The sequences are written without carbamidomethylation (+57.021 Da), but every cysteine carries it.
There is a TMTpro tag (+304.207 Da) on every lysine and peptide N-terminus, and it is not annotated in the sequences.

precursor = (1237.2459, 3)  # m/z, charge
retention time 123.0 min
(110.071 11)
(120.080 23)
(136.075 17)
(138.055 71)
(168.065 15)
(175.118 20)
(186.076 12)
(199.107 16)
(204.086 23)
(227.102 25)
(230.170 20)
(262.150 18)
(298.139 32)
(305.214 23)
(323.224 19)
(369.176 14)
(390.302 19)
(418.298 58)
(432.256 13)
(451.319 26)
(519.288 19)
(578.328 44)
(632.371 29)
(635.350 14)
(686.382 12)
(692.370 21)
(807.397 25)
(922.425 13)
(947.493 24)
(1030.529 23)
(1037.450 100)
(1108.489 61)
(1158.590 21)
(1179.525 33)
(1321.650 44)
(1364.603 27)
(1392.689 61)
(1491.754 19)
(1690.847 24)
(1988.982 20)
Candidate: LCGGDDDAAGQFFPEAAQVAYQM(+15.99)WELSAVSR - 99%
Modifications: oxidation on M23 | Elemental formula: C156[13C]7H242N40[15N]2O53S2 | Theoretical neutral mass: 3708.7149 Da | Intensity explained: 79% | Cleavages seen: 16 of 30 | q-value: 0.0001 | Residues the ladder does not order: G10-Q11, F12-M23, W24-E25, A28-V29
Annotated peaks: imm(F) (120.080), imm(Y) (136.075), y1 (175.118), internal-PE-28 (199.107), internal-PE (227.102), y2 (262.150), internal-PEA (298.139), tag ion (305.214), internal-PEAA (369.176), a1 (390.302), b1 (418.298), y4 (432.256), y5 (519.288), b2 (578.328), y6 (632.371), b3 (635.350), b4 (692.370), b5 (807.397), b6 (922.425), y8 (947.493), y9-64 (1030.529), b7 (1037.450), b8 (1108.489), y10-64 (1158.590), b9 (1179.525), y11-64 (1321.650), b11 (1364.603), y12-64 (1392.689), y13-64 (1491.754), y15-64 (1690.847)

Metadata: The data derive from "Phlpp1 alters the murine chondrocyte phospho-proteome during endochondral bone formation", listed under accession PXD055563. This one is from Mus musculus. Sample details: material: chondrocytes; extract: total protein (unenriched); fraction: 12. Digestion protease: trypsin. Instrument: Orbitrap Fusion Lumos.